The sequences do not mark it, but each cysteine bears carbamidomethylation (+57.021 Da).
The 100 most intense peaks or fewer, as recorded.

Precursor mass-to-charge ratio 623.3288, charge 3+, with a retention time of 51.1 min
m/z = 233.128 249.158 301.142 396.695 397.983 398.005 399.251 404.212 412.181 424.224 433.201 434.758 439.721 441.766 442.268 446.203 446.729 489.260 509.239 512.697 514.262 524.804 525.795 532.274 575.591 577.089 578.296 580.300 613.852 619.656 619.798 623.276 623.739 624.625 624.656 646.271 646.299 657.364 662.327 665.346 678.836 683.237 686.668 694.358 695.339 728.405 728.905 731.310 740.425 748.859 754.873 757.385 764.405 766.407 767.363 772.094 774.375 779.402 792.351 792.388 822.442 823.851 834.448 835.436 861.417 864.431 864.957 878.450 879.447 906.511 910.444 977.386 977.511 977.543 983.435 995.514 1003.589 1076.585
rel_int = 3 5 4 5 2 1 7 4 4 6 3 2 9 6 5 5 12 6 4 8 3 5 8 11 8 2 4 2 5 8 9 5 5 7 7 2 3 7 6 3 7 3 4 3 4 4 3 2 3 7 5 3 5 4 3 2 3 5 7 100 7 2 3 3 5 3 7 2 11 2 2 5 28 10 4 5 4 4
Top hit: AAINAHSVNVVPYVNGDK
Assignment confidence: very strong
Molecular formula: C82H130N24O26; Monoisotopic mass: 1866.9588 Da; Precursor mass error: +3.1 ppm; Intensity explained: 41%; Bonds covered: 9 of 17; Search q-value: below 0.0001; Residues the ladder does not order: A1-H6, N15-K18
Fragment ions: 792.388 y7, 977.511 b10, 532.274 y5, 439.721 b9²⁺, 424.224 b5-NH3, 489.260 b10²⁺, 764.405 b8, 861.417 b9-NH3, 396.695 y7²⁺, 578.296 b6, 766.407 b15-H2O²⁺, 695.339 y6, 1076.585 b11, 433.201 y4, 774.375 y7-H2O, 665.346 b7, 514.262 y5-H2O, 878.450 b9

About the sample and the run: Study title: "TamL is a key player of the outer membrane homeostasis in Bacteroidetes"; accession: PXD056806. Derived from Flavobacterium johnsoniae. Conditions of this sample: medium: CYE medium. The digesting enzyme was trypsin. Data acquired on timsTOF Pro.